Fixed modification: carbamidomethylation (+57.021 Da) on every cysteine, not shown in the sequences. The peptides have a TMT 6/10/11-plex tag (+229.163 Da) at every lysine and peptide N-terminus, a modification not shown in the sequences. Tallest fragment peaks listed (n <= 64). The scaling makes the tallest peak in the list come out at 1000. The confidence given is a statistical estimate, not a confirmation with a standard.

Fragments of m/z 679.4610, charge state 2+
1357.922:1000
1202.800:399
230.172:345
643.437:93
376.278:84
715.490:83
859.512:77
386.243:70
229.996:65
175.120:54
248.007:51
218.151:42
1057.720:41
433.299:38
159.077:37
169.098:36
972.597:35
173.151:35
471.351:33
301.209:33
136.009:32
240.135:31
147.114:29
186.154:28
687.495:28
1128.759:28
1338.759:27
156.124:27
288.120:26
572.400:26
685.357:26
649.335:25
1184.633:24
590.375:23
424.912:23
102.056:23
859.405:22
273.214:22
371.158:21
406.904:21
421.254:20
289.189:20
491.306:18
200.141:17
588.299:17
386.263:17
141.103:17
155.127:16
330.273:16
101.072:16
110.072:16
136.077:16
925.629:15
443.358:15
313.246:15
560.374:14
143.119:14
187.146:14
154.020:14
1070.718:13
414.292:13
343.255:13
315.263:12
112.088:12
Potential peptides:
1. AGKPLGK: good, 90%
Modified residues: only the fixed ones; Chemical formula: C54[13C]12H115N12[15N]3O14; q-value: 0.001; Protein match: ABC transporter substrate-binding protein (H16_A2642, Q0K8E7)
Peak annotations: 230.172 tag ion | 273.214 a1 | 301.209 b1 | 376.278 y1 | 433.299 y2 | 643.437 y4 | 687.495 a3 | 715.490 b3 | 925.629 b5 | 1057.720 y6 | 1357.922 prec

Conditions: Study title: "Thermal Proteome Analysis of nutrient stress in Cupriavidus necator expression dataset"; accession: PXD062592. The sample was taken from Cupriavidus necator H16. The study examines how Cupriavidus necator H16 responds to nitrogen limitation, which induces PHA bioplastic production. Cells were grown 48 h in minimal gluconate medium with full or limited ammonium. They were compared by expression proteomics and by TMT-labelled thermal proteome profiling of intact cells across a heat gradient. Recorded for this sample: strain: H16; material: cells. The proteins were cleaved with trypsin. Acquired on Q Exactive. Processing: isotope clusters collapsed and converted to charge 1; other peaks left as measured.